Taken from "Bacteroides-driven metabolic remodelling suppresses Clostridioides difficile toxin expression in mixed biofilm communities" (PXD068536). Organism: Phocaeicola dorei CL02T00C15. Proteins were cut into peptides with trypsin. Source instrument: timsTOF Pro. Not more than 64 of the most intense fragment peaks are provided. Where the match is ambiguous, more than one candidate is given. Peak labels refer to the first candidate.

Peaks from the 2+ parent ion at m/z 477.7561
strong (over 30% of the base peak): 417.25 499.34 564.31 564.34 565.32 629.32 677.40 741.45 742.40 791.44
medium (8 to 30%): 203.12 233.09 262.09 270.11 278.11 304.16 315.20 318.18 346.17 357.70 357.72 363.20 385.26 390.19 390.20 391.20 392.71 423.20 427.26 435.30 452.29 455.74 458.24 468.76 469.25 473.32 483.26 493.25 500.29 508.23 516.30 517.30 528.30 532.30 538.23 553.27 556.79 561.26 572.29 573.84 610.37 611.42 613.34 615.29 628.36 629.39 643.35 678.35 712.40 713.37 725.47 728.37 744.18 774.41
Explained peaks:
y2 +ER 304.16
y3 +I 417.25
y4 +F 564.31
y5 +L 677.40
y6 +N 791.44
b2 +YN 278.11
b3 +L 391.20
y6-NH3 774.41
a3 363.20
parent-NH3++ 469.25
internal-FIE 390.20
Proposed peptide: YNLFIER
Estimated probability: 99%
Chemical formula: C45H67N11O12
Calculated mass: 953.4971 Da
Explained intensity: 25%
Neutral mass: 953.498 Da
Order taken from the database: E6-R7